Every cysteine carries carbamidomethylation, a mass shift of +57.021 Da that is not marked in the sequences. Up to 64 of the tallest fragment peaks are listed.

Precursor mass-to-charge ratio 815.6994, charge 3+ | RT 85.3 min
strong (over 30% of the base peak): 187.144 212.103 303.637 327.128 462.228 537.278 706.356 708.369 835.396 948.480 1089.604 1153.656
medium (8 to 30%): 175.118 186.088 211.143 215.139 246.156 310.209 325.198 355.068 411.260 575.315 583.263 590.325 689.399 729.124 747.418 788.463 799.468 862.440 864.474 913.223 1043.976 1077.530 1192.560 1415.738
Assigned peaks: 175.118 (y1 +R), 246.156 (y2 +A), 462.228 (y4 +SE), 575.315 (y5 +L), 706.356 (y6 +M), 835.396 (y7 +E), 948.480 (y8 +L), 1077.530 (y9 +E), 1192.560 (y10 +D), 325.198 (b3 +PAR), 537.278 (b5 +PD), 747.418 (b7 +PI), 862.440 (b8 +D), 211.143 (int. PI)
Peptide call: PARPDPIDM[+15.9949]DEDELEMLSEAR
Estimated probability: 99%
Mass error: -2.9 ppm
Matched intensity: 42%
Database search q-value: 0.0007
Species: Homo sapiens
Observed mass: 2444.076 Da
Order not shown by the fragments: P1-R3, P4-D5, P6-I7, M9-E11, S18-E19

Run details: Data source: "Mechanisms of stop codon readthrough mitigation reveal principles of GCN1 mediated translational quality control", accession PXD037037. Organisms in this study: Caenorhabditis elegans and Homo sapiens. Enzyme used for proteolysis: trypsin. Measured on Q Exactive HF (HCD).